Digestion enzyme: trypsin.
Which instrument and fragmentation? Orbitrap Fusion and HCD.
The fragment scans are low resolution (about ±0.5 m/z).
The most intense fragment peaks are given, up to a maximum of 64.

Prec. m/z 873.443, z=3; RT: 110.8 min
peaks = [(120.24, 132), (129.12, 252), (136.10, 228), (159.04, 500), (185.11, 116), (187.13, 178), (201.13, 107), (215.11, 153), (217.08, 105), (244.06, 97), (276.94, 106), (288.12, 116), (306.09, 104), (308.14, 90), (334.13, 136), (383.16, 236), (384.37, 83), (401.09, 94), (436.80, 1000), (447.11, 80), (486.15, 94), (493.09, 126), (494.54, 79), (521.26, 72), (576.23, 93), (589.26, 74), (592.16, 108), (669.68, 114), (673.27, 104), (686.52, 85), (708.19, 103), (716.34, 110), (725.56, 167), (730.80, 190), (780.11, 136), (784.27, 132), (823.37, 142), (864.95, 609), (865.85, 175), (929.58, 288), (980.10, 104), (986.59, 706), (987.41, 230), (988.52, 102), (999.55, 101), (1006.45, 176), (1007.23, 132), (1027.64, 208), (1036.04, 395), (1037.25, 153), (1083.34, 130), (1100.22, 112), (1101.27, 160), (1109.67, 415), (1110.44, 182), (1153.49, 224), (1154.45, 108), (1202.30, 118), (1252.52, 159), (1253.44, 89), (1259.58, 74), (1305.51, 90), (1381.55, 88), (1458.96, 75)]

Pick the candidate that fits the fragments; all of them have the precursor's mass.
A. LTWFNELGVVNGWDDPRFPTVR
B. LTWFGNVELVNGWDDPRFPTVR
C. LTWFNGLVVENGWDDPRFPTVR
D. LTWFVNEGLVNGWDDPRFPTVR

D, peptide LTWFVNEGLVNGWDDPRFPTVR.

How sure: 0.99
Annotation:
ion	m/z
immonium F	120.24
immonium W	159.04
a(2)	187.13
b(2)	215.11
b(3)-H2O	383.16
b(3)	401.09
y(7)^2+	436.80
y(8)^2+	494.54
y(11)^2+	673.27
y(12)^2+	730.80
y(13)^2+	780.11
y(15)^2+	864.95
y(16)^2+ or b(8)-H2O	929.58
y(17)^2+	986.59
y(18)^2+	1036.04
y(19)^2+	1109.67